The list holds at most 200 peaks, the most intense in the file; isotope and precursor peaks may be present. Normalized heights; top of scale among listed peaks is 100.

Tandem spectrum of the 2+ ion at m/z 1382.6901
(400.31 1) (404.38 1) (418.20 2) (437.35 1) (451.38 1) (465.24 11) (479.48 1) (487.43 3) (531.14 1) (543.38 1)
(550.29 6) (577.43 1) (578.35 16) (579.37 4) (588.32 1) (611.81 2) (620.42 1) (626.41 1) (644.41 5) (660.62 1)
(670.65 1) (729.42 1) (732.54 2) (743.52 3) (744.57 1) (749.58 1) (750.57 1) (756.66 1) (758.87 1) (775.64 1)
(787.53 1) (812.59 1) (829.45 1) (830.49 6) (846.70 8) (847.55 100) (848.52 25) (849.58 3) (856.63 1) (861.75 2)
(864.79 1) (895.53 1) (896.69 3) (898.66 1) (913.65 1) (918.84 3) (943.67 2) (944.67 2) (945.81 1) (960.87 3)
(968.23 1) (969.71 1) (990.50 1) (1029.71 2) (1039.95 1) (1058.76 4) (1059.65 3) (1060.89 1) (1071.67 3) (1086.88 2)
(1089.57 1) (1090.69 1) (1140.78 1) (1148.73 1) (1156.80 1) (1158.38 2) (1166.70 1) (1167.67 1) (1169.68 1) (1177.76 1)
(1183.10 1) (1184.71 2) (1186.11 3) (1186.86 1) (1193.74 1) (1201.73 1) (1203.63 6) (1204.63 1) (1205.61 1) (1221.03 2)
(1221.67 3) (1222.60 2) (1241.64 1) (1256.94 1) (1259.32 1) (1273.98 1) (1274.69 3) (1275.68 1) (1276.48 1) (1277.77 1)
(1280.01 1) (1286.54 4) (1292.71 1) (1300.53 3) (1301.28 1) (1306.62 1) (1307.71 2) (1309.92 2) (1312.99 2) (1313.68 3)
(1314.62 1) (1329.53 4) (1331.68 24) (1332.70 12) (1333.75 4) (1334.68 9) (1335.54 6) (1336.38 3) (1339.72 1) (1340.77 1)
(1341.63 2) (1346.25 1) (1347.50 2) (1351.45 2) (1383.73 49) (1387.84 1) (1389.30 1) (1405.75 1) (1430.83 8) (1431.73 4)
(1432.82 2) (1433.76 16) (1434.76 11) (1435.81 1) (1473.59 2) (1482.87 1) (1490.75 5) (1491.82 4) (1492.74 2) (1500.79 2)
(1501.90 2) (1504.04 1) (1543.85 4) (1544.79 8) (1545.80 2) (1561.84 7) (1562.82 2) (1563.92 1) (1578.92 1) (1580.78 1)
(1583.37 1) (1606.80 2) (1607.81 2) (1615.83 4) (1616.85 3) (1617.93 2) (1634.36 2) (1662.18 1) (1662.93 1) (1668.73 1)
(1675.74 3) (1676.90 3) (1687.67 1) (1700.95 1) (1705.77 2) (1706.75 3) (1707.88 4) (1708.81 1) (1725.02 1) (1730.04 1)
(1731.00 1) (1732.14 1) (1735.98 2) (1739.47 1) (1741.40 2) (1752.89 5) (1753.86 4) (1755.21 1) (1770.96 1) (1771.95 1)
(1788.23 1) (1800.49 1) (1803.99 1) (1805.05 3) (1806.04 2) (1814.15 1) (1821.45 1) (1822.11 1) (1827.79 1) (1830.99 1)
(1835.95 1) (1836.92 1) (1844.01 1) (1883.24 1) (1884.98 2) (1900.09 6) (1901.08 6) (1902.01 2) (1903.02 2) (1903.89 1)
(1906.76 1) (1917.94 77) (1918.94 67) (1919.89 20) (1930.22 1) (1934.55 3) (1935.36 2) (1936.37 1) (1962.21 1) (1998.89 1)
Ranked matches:
- (itraq8)-C(cam)LPGDPNYLVGANC(cam)VSVLIDHF (high)
Chemical formula: C116[13C]7H190N31[15N]O36S2
Theoretical neutral mass: 2763.3667 Da
Precursor error: -0.4 ppm
Backbone bonds with an ion: 14 of 21
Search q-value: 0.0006
Observed mass: 2763.366 Da
Stretches of unproven order: P3-G4, P6-Y8, C14-V15, D20-F22
Marked peaks:
847.55	b5
1917.94	y17
1918.94	y17 isotope
848.52	b5 isotope
1331.68	y12
1433.76	b10
578.35	b2
1332.70	y12 isotope
465.24	b1
1434.76	b10 isotope
1334.68	b9
1430.83	y13
1544.79	b12-17
1561.84	b12
1901.08	y17-18 isotope
1335.54	b9 isotope
550.29	a2
1900.09	y17-18
830.49	y7
1490.75	b11
644.41	y5
1491.82	b11 isotope
1431.73	y13 isotope
579.37	b2 isotope
1221.67	b8
1676.90	b13 isotope
1675.74	b13
1274.69	y11
743.52	y6
1313.68	y12-18
418.20	y3
1562.82	b12 isotope
732.54	b4
1545.80	b12-17 isotope
1222.60	b8 isotope
1275.68	y11 isotope
744.57	y6 isotope

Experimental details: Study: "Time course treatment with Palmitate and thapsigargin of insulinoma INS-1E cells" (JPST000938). This sample is of Rattus rattus origin. Sample conditions: material: INS-1E insulinoma cells; strain: INS-1E. The proteins were cleaved with trypsin. Tandem mass spectra were obtained on LTQ Orbitrap Velos by means of CID fragmentation. Low-resolution MS/MS; allow 0.5 m/z on fragment masses.